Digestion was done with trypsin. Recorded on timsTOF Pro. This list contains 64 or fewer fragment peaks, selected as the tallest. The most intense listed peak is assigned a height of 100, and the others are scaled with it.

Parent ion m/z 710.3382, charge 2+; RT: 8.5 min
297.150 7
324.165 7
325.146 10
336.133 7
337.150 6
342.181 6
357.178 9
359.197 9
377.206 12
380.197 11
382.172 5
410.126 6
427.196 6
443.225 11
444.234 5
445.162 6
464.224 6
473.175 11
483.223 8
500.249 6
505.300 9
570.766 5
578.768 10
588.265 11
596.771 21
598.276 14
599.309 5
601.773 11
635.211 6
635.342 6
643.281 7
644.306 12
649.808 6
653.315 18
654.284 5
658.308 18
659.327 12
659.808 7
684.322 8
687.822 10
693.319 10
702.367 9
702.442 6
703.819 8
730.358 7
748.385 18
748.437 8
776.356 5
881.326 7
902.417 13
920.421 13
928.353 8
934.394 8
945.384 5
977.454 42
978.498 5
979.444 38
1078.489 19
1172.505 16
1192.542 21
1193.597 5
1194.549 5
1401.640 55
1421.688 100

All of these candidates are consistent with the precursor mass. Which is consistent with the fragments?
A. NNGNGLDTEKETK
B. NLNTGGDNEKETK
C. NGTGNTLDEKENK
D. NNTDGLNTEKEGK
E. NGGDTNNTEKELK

(B)

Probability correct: 0.99
Fragment matches: 977.45 = y9, 1192.54 = y11, 596.77 = y11++, 1078.49 = y10, 748.39 = y6, 653.32 = y12++, 1172.51 = b11, 920.42 = y8, 902.42 = y8-H2O, 644.31 = y12-H2O++, 377.21 = y3, 443.23 = b4, 588.27 = y11-NH3++, 325.15 = b3-NH3, 359.20 = y3-H2O, 505.30 = y4, 483.22 = b5-NH3, 324.17 = b3-H2O, 342.18 = b3, 500.25 = b5, 654.28 = b7-H2O